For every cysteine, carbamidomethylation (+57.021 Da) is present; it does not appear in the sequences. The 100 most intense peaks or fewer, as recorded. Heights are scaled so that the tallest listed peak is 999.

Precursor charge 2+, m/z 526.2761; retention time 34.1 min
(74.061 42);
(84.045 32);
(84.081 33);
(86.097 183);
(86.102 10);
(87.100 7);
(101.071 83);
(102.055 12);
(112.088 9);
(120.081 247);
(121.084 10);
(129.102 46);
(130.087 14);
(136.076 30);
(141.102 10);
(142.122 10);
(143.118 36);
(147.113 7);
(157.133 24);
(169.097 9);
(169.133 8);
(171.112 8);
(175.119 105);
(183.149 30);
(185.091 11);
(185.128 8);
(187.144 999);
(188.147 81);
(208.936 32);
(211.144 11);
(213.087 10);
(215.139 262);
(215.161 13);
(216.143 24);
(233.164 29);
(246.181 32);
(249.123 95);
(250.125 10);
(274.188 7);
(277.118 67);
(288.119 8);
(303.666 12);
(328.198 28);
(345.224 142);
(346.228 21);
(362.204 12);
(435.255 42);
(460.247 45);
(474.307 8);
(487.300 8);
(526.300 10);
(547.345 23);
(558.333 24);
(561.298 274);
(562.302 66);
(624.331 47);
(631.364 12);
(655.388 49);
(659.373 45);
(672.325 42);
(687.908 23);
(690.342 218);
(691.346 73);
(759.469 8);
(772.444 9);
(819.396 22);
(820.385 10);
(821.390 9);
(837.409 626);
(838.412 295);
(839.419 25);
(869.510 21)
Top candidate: TLFETDAVR, 0.99
PTMs: none; Elemental formula: C46H74N12O16; Share of listed intensity explained: 84%; Backbone bonds with an ion: 7 of 8; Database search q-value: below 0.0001; Order taken from the database: T1-L2
Fragment matches: a2 (187.144), y7 (837.409), y7 M+1 (838.412), y5 (561.298), b2 (215.139), immonium F (120.081), y6 (690.342), immonium L/I (86.097), y3 (345.224), y1 (175.119), internal-FE-CO (249.123), a2 M+1 (188.147), y6 M+1 (691.346), internal-FE (277.118), y5 M+1 (562.302), y4 (460.247), y6-H2O (672.325), a1 (74.061), internal-AV-CO (143.118), immonium E-H2O (84.045), y3-NH3 (328.198), y7 M+2 (839.419), b2 M+1 (216.143), y7-H2O (819.396), y3 M+1 (346.228), immonium E (102.055), b3 (362.204), internal-FE-CO M+1 (250.125), immonium F M+1 (121.084), y7-NH3 (820.385), immonium R-NH3 (112.088), y7-NH3 M+1 (821.390), internal-TDA (288.119), internal-AV (171.112), immonium L/I M+1 (87.100), y2 (274.188)

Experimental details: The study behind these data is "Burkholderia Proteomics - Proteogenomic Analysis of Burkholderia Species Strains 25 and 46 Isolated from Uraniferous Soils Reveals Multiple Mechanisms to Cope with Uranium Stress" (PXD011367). Organism of origin: Burkholderia sp. H5.7(2011). Experimental condition: strain: SRS-46; genome: SAMN08567954; material: cells; treatment: untreated (no uranium); dose: 0 µM uranium; time: 1 day; medium: 4 M medium with 0.04% yeast extract. The protein sample was treated with trypsin for digestion. The experiment used Q Exactive as its mass spectrometer.